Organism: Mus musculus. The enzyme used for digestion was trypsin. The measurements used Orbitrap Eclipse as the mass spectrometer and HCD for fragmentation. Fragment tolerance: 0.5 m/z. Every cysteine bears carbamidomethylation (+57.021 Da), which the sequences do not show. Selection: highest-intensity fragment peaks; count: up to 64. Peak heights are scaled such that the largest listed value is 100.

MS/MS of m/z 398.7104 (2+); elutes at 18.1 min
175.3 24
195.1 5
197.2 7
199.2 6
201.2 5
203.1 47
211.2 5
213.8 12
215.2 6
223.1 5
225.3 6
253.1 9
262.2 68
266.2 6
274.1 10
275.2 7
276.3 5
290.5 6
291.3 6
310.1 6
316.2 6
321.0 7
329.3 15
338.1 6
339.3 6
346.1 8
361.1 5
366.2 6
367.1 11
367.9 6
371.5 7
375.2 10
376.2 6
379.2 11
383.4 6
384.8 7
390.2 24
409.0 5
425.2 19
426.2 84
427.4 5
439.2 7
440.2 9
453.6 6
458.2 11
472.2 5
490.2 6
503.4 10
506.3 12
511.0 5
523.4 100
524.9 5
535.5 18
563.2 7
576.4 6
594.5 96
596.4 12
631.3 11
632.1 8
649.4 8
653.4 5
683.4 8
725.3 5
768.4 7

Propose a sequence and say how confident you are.
AMAPPGPR - 0.99

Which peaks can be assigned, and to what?
y1 at 175.3, b2 at 203.1, y4++ at 213.8, y5++ at 262.2, b3 at 274.1, y3 at 329.3, y4 at 426.2, y5-NH3 at 506.3, y5 at 523.4, y6 at 594.5

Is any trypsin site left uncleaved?
No site was missed.

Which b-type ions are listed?
b2 and b3.

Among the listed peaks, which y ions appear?
y1, y3, y4, y5 and y6.

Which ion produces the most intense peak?
Ion y5 is the peak at m/z 523.4: the last 5 residues (PPGPR), charge 1+.